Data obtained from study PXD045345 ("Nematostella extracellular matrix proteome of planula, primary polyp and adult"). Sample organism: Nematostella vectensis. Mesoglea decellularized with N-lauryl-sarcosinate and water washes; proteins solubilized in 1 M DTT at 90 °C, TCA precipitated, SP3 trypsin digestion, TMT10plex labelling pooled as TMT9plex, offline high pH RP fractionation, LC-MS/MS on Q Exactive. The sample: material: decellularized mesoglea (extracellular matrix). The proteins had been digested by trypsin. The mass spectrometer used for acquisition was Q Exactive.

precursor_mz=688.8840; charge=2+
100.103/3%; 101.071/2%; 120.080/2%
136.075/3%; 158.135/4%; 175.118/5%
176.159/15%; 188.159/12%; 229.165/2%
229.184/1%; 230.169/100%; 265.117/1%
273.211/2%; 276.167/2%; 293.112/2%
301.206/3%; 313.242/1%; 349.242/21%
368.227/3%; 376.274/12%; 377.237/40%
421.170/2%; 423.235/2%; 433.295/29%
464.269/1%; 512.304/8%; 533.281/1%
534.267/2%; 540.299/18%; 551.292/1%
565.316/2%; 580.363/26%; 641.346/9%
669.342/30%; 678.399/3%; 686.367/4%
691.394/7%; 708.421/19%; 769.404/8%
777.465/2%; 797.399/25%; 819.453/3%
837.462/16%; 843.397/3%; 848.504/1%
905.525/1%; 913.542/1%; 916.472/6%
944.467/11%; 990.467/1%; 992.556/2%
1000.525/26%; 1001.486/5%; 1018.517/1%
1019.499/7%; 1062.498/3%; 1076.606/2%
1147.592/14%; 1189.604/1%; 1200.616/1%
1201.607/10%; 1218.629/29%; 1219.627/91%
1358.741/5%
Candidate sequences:
- [TMT6plex]-FYEQFGK[TMT6plex]	0.99
Elemental formula: C61[13C]8H99N11[15N]2O16
Theoretical neutral mass: 1375.7542 Da
Share of listed intensity explained: 64%
Cleavages seen: 6 of 6
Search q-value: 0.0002
Marked peaks: immonium Q 101.071, immonium F 120.080, immonium Y 136.075, intact tag 230.169, int. YE-CO 265.117, int. YE 293.112, a1 349.242, y1 376.274, b1 377.237, int. YEQ 421.170, y2 433.295, a2 512.304, b2 540.299, y3 580.363, a3 641.346, b3 669.342, y4-NH3 691.394, y4 708.421, a4 769.404, b4 797.399, y5-H2O 819.453, y5 837.462, a5 916.472, b5 944.467, y6 1000.525, b6 1001.486